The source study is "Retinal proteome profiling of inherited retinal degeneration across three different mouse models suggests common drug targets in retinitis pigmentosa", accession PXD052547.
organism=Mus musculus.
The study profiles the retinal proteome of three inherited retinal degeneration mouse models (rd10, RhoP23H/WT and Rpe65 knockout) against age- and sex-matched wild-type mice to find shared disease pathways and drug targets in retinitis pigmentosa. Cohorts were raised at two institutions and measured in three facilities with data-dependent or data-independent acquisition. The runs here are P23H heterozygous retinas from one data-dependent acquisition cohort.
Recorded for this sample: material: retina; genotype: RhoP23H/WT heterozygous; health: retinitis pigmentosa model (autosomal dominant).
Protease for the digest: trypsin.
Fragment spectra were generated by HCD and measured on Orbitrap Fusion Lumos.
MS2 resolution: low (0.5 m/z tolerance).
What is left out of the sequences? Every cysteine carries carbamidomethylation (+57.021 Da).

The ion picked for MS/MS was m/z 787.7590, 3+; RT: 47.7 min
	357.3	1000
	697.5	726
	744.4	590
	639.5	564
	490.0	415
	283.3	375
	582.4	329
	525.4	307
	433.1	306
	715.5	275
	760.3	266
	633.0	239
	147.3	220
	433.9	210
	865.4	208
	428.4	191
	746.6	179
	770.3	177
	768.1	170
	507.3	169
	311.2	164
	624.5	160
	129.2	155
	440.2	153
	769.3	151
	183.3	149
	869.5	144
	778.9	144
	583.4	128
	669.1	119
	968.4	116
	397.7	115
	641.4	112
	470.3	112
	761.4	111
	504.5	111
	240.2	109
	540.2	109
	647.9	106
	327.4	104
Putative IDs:
- SPRPTSAPAIAQSQVTEGPGAPIK selected as M+1: highly likely, 90%
Modified residues: none
Intensity explained: 54%
Protein: Protein 4.1 (Epb41, P48193)
Organism: Mus musculus
Residues the ladder does not order: S1-A7, P8-A9, Q12-S13, Q14-V15, T16-E17, P19-G20, P22-I23
Peak labels:
	357.3	1000 [y3]
	697.5	726 [b7]
	744.4	590 [n/a]
	639.5	564 [y7]
	490.0	415 [b10(2+)]
	283.3	375 [n/a]
	582.4	329 [y6]
	525.4	307 [b11(2+)]
	433.1	306 [b9(2+)]
	715.5	275 [n/a]
	760.3	266 [n/a]
	633.0	239 [b13(2+)]
	147.3	220 [y1]
	433.9	210 [n/a]
	865.4	208 [b9]
	428.4	191 [y4]
	746.6	179 [b15(2+)]
	770.3	177 [n/a]
	768.1	170 [n/a]
	507.3	169 [n/a]
	311.2	164 [n/a]
	624.5	160 [n/a]
	129.2	155 [y1-H2O]
	440.2	153 [n/a]
	769.3	151 [n/a]
	183.3	149 [n/a]
	869.5	144 [y9]
	778.9	144 [n/a]
	583.4	128 [y6 13C]
	669.1	119 [n/a]
	968.4	116 [n/a]
	397.7	115 [n/a]
	641.4	112 [n/a]
	470.3	112 [n/a]
	761.4	111 [n/a]
	504.5	111 [n/a]
	240.2	109 [n/a]
	540.2	109 [n/a]
	647.9	106 [n/a]
	327.4	104 [n/a]